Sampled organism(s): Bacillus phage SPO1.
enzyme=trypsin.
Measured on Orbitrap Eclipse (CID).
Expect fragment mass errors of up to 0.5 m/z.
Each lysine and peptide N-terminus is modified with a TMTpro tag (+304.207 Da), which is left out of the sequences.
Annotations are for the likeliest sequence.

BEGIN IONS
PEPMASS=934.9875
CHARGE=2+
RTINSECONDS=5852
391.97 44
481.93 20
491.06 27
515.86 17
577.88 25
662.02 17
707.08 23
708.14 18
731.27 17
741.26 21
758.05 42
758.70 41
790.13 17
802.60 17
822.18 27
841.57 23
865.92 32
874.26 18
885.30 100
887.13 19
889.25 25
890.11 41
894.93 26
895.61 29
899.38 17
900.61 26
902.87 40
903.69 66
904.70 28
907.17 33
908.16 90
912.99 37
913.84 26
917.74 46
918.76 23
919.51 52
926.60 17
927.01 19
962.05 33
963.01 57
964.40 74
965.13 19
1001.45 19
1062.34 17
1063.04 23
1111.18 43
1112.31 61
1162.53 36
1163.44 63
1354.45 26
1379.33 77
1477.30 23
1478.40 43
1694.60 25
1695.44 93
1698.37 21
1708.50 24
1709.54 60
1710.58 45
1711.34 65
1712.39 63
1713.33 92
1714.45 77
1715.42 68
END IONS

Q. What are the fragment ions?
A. 758.05 is y7 | 962.05 is y9 | 481.93 is y9++ | 1162.53 is y11 | 1477.30 is y14 | 391.97 is b1 | 491.06 is b2 | 577.88 is b3 | 707.08 is b4 | 907.17 is b6 | 964.40 is b7 | 1111.18 is b8 | 1694.60 is b14 | 887.13 is y8-H2O | 790.13 is b5-H2O | 889.25 is b6-H2O | 926.60 is precursor-NH3++

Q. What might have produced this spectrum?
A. SVSETVGFPNSAVDR
Conf.: confident

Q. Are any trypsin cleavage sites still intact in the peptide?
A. It has none.

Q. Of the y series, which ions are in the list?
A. y7, y9, y11 and y14.

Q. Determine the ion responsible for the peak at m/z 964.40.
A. Ion: b7. m/z: 964.40. Corresponds to the first 7 residues (SVSETVG), charge 1+.

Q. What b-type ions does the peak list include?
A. b1, b2, b3, b4, b6, b7, b8 and b14.